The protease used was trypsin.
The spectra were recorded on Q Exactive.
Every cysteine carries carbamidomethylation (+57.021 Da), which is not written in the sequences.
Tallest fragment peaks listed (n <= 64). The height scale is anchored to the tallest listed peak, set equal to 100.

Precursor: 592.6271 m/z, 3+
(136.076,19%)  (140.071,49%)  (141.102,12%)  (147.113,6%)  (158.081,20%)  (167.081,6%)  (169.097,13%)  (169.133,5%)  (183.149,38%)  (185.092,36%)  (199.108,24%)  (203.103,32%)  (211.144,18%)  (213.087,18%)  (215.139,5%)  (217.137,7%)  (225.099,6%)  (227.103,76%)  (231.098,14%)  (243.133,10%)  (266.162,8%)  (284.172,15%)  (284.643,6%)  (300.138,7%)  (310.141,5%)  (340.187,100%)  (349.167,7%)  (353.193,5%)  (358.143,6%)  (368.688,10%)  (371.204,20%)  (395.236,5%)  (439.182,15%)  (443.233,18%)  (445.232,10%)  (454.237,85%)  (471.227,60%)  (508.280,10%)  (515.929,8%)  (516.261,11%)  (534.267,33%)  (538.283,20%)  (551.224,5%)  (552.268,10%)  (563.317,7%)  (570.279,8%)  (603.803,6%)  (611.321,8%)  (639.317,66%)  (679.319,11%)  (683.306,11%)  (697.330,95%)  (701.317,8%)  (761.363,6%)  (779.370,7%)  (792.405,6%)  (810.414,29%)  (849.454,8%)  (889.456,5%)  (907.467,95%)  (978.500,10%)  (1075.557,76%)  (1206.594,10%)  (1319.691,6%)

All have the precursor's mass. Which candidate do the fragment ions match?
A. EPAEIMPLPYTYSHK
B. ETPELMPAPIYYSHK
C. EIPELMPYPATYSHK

Choice B (ETPELMPAPIYYSHK).

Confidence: 0.99
Marked peaks: 340.187 (PEL internal), 907.467 (y7), 697.330 (y5), 454.237 (y7++), 1075.557 (y9), 227.103 (PE internal), 639.317 (PELMPA internal), 471.227 (PELM internal), 183.149 (PI-CO internal), 534.267 (y4), 203.103 (a2), 810.414 (y6), 199.108 (TP internal), 538.283 (y9++), 371.204 (y3), 136.076 (imm Y), 213.087 (b2-H2O), 211.144 (PI internal), 284.172 (y2), 439.182 (b4-H2O), 231.098 (b2), 169.097 (PA internal), 141.102 (PA-CO internal), 683.306 (b6-H2O), 516.261 (y4-H2O), 679.319 (y5-H2O), 552.268 (b5-H2O), 1206.594 (y10), 978.500 (y8), 445.232 (y7-H2O++), 243.133 (EL internal), 701.317 (b6), 266.162 (y2-H2O), 570.279 (b5), 515.929 (y13+++), 300.138 (MPA internal), 349.167 (y5++), 1319.691 (y11), 603.803 (y10++), 225.099 (SH internal), 792.405 (y6-H2O), 761.363 (PIYYSH internal), 147.113 (y1), 353.193 (y3-H2O), 215.139 (EL-CO internal), 889.456 (y7-H2O), 551.224 (YYSH internal), 310.141 (b3-H2O)